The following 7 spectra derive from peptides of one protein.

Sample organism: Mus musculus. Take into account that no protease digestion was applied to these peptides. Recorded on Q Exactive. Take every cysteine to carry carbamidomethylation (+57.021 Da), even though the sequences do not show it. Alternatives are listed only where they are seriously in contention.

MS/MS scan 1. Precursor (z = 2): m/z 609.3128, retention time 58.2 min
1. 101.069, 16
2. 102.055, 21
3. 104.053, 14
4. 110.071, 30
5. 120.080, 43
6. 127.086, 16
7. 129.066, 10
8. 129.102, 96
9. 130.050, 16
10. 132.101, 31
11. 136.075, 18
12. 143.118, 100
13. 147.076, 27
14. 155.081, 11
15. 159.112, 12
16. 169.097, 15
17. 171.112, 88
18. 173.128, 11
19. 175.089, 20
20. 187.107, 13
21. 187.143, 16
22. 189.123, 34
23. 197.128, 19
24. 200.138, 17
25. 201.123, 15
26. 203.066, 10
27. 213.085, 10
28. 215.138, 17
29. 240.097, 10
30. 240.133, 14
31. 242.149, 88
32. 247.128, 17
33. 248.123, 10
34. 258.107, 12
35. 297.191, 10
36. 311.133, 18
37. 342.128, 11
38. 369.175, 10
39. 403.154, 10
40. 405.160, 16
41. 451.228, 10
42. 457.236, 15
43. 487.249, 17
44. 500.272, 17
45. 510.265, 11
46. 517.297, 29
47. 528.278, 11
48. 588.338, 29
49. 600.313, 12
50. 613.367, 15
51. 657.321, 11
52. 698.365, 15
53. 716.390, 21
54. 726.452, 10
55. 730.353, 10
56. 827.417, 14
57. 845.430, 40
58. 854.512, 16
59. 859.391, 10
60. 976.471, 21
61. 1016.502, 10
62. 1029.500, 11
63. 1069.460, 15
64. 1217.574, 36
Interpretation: GLAMEQAKAEGI (0.99)
Peak assignments:
m/z 132.101: y1 +I
m/z 189.123: y2 +G
m/z 517.297: y5 +KAE
m/z 588.338: y6 +A
m/z 716.390: y7 +Q
m/z 845.430: y8 +E
m/z 976.471: y9 +M
m/z 171.112: b2 +GL
m/z 242.149: b3 +A
m/z 1029.500: b10
m/z 500.272: y5-NH3
m/z 827.417: y8-H2O
m/z 143.118: a2
m/z 240.097: AEG-H2O internal
m/z 258.107: AEG internal
m/z 457.236: EQAK internal
m/z 102.055: Imm-E
m/z 104.053: Imm-M

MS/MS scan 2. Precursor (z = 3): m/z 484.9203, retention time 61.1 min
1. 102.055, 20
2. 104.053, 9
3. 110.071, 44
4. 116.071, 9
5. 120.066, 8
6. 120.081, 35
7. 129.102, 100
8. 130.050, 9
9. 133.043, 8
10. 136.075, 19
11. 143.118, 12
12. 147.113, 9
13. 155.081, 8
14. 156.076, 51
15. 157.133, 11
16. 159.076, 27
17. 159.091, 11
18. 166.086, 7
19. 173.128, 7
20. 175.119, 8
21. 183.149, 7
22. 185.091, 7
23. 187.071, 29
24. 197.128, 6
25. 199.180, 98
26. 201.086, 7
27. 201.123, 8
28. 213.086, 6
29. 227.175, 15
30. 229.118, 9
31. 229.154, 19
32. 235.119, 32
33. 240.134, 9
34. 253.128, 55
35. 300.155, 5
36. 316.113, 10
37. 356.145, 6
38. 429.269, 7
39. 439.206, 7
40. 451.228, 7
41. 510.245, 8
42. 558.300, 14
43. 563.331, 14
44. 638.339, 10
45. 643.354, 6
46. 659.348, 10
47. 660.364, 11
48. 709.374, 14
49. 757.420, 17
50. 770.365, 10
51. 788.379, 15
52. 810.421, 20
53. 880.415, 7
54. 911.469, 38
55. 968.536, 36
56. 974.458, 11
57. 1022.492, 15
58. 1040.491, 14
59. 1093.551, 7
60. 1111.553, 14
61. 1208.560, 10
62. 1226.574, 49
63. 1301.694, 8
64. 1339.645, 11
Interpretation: LIDAETTAKAWPH (0.99)
Peak assignments:
m/z 156.076: y1 +H
m/z 253.128: y2 +P
m/z 439.206: y3 +W
m/z 510.245: y4 +A
m/z 638.339: y5 +K
m/z 709.374: y6 +A
m/z 810.421: y7 +T
m/z 911.469: y8 +T
m/z 1111.553: y10 +AE
m/z 1226.574: y11 +D
m/z 1339.645: y12 +I
m/z 227.175: b2 +LI
m/z 235.119: y2-H2O
m/z 1022.492: y9-H2O
m/z 1208.560: y11-H2O
m/z 199.180: a2
m/z 159.076: DA-CO internal
m/z 187.071: DA internal
m/z 201.086: AE internal
m/z 201.123: ID-CO internal
m/z 229.118: ID internal
m/z 300.155: IDA internal
m/z 316.113: DAE internal
m/z 102.055: Imm-E
m/z 110.071: Imm-H
m/z 159.091: Imm-W

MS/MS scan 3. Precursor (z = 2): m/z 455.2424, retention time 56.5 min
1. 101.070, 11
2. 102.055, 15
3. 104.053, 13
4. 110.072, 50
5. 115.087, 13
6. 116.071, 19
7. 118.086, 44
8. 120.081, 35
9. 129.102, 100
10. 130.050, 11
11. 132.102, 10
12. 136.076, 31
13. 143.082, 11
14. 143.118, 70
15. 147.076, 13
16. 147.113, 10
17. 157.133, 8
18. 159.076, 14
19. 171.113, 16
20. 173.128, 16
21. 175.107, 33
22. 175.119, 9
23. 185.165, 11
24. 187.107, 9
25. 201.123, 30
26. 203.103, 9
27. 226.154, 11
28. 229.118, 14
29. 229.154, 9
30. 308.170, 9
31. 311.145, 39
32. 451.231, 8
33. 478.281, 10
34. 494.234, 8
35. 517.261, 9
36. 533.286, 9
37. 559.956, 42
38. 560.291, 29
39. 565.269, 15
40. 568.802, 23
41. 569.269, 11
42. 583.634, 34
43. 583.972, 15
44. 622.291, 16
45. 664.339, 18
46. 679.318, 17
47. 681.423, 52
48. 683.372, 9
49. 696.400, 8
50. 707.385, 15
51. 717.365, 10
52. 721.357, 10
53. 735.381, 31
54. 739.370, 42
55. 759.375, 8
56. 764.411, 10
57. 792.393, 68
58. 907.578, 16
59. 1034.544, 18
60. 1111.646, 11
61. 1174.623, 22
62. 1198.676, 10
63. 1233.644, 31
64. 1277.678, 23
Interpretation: GLGIHGEAGV (0.99)
Peak assignments:
m/z 118.086: y1 +V
m/z 175.107: y2 +G
m/z 569.269: y6
m/z 739.370: y8 +GI
m/z 171.113: b2 +GL
m/z 478.281: b5 +GIH
m/z 664.339: b7 +GE
m/z 735.381: b8 +A
m/z 792.393: b9 +G
m/z 721.357: y8-H2O
m/z 717.365: b8-H2O
m/z 143.118: a2
m/z 707.385: a8
m/z 308.170: GIH internal
m/z 102.055: Imm-E
m/z 110.072: Imm-H

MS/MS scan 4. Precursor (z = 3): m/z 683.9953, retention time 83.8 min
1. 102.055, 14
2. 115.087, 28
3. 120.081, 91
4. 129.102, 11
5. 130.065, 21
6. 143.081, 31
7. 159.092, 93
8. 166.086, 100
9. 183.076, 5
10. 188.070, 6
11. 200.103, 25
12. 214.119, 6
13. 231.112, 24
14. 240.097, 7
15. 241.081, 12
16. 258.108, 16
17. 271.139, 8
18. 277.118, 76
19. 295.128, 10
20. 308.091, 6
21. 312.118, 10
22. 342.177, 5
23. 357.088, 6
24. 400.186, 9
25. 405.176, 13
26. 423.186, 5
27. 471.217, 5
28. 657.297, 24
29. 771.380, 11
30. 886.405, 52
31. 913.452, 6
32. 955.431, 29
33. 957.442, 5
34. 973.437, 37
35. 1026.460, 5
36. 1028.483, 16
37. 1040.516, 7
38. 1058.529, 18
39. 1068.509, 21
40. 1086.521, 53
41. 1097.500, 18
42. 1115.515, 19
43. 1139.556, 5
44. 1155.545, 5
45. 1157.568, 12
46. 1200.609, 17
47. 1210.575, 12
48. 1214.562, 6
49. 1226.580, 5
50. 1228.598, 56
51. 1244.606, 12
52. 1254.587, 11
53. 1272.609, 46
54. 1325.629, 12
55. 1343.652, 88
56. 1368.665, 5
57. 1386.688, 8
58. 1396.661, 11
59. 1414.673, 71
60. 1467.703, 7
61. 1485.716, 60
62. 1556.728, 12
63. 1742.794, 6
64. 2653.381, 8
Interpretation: AAPGDRTMLDSLWAAAQEF (0.99)
Peak assignments:
m/z 166.086: y1 +F
m/z 295.128: y2 +E
m/z 423.186: y3 +Q
m/z 143.081: b2 +AA
m/z 913.452: b9
m/z 1028.483: b10 +D
m/z 1115.515: b11 +S
m/z 1228.598: b12 +L
m/z 1414.673: b13 +W
m/z 1485.716: b14 +A
m/z 277.118: y2-H2O
m/z 405.176: y3-H2O
m/z 1097.500: b11-H2O
m/z 1210.575: b12-H2O
m/z 1396.661: b13-H2O
m/z 1467.703: b14-H2O
m/z 115.087: a2
m/z 1200.609: a12
m/z 1386.688: a13
m/z 200.103: AQ internal
m/z 214.119: AAA internal
m/z 240.097: QE-H2O internal
m/z 258.108: QE internal
m/z 271.139: AAQ internal
m/z 342.177: AAAQ internal
m/z 102.055: Imm-E
m/z 120.081: Imm-F
m/z 159.092: Imm-W

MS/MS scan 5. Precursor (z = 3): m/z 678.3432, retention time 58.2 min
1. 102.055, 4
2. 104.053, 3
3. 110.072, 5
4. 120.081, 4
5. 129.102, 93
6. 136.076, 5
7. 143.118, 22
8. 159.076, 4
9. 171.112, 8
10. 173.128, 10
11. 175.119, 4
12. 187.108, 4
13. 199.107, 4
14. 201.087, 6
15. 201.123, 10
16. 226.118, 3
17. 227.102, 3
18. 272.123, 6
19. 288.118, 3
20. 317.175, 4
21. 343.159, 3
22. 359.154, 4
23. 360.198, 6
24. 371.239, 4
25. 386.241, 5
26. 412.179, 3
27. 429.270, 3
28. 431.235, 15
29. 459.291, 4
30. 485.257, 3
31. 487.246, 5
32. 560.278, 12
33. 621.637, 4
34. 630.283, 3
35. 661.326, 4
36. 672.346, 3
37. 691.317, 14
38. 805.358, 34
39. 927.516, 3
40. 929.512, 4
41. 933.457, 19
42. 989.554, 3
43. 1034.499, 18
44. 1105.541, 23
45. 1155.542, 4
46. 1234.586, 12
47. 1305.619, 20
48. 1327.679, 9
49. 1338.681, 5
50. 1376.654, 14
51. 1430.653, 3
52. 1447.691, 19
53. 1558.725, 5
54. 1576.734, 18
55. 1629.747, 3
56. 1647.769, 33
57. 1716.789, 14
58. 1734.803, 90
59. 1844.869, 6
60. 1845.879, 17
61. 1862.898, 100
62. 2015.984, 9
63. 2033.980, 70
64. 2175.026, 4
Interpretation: AVKSAEAAAEATKNMEAGAGR (0.99)
Peak assignments:
m/z 175.119: y1 +R
m/z 360.198: y4 +GAG
m/z 431.235: y5 +A
m/z 560.278: y6 +E
m/z 691.317: y7 +M
m/z 805.358: y8 +N
m/z 933.457: y9 +K
m/z 1034.499: y10 +T
m/z 1105.541: y11 +A
m/z 1234.586: y12 +E
m/z 1305.619: y13 +A
m/z 1376.654: y14 +A
m/z 1447.691: y15 +A
m/z 1576.734: y16 +E
m/z 1647.769: y17 +A
m/z 1734.803: y18 +S
m/z 1862.898: y19 +K
m/z 621.637: y19(3+)
m/z 171.112: b2 +AV
m/z 386.241: b4 +KS
m/z 1430.653: y15-NH3
m/z 1558.725: y16-H2O
m/z 1629.747: y17-H2O
m/z 1716.789: y18-H2O
m/z 1845.879: y19-NH3
m/z 143.118: a2
m/z 159.076: SA internal
m/z 201.087: AE internal
m/z 272.123: AEA internal
m/z 288.118: SAE internal
m/z 343.159: AEAA internal
m/z 359.154: SAEA internal
m/z 102.055: Imm-E
m/z 104.053: Imm-M

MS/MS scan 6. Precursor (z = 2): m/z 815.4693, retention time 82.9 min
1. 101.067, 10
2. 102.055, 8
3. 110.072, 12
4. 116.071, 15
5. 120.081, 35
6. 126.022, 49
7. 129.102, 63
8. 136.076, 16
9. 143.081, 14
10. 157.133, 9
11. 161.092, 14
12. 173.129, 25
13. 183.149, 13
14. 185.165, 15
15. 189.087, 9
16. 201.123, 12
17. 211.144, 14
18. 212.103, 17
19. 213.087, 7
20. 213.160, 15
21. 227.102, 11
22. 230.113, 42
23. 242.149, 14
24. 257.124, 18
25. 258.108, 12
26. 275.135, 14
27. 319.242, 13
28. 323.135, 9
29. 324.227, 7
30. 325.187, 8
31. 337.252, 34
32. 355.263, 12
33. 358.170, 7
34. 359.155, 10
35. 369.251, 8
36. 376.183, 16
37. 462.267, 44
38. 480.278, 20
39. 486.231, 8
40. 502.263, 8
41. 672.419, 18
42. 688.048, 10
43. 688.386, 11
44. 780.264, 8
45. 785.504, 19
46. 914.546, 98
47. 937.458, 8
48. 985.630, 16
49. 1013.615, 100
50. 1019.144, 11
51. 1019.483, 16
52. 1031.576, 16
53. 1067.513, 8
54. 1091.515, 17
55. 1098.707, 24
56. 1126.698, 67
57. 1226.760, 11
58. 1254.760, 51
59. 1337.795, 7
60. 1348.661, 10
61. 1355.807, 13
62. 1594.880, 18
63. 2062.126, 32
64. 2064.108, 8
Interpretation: AIFRAILEVLQTQGA (0.99)
Peak assignments:
m/z 275.135: y3 +QGA
m/z 376.183: y4 +T
m/z 672.419: b6
m/z 785.504: b7 +L
m/z 914.546: b8 +E
m/z 1013.615: b9 +V
m/z 1126.698: b10 +L
m/z 1254.760: b11 +Q
m/z 1355.807: b12 +T
m/z 257.124: y3-H2O
m/z 258.108: y3-NH3
m/z 358.170: y4-H2O
m/z 359.155: y4-NH3
m/z 486.231: y5-H2O
m/z 1337.795: b12-H2O
m/z 157.133: a2
m/z 1098.707: a10
m/z 1226.760: a11
m/z 102.055: Imm-E
m/z 120.081: Imm-F

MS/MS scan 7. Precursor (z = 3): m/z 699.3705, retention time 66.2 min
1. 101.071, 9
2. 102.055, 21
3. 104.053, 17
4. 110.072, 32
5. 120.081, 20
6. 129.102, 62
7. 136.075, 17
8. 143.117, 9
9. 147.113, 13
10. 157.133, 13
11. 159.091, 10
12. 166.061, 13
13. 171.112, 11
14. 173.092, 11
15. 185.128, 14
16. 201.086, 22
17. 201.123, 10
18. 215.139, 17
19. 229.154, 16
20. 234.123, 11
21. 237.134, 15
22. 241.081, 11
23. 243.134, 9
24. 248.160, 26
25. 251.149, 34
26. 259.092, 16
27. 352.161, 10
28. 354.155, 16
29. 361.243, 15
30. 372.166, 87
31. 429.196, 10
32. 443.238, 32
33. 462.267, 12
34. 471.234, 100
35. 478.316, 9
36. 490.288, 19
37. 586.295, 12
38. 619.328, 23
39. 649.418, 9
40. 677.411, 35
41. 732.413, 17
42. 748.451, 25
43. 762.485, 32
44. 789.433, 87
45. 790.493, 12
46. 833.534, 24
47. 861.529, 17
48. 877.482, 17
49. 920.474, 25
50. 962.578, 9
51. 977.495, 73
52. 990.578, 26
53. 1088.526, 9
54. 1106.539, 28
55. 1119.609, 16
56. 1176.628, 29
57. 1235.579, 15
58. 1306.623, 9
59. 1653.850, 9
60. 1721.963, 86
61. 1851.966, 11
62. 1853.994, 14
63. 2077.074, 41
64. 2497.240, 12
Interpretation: IHKVAGALAEEGMGLEEITK (0.99)
Peak assignments:
m/z 147.113: y1 +K
m/z 248.160: y2 +T
m/z 361.243: y3 +I
m/z 490.288: y4 +E
m/z 619.328: y5 +E
m/z 732.413: y6 +L
m/z 789.433: y7 +G
m/z 920.474: y8 +M
m/z 977.495: y9 +G
m/z 1106.539: y10 +E
m/z 1235.579: y11 +E
m/z 1306.623: y12 +A
m/z 251.149: b2 +IH
m/z 478.316: b4 +KV
m/z 677.411: b7 +AGA
m/z 790.493: b8 +L
m/z 861.529: b9 +A
m/z 990.578: b10 +E
m/z 1119.609: b11 +E
m/z 1176.628: b12 +G
m/z 129.102: y1-H2O
m/z 237.134: y4-NH3(2+)
m/z 1088.526: y10-H2O
m/z 649.418: a7
m/z 833.534: a9
m/z 962.578: a10
m/z 143.117: VA-CO internal
m/z 157.133: AL-CO internal
m/z 171.112: VA internal
m/z 173.092: AE-CO internal
m/z 185.128: AL internal
m/z 201.086: AE internal
m/z 215.139: IT internal
m/z 241.081: EE-H2O internal
m/z 243.134: LE internal
m/z 259.092: EE internal
m/z 429.196: GLEE internal
m/z 102.055: Imm-E
m/z 104.053: Imm-M
m/z 110.072: Imm-H

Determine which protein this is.
Triokinase/FMN cyclase (Tkfc, Q8VC30).

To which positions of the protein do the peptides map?
GLAMEQAKAEGI (119-130), IHKVAGALAEEGMGLEEITK (160-179), GLGIHGEAGV (217-226), LIDAETTAKAWPH (326-338), AAPGDRTMLDSLWAAAQEF (488-506), AVKSAEAAAEATKNMEAGAGR (523-543), AIFRAILEVLQTQGA (564-578).

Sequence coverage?
covered=110; length=578 residues; coverage=19%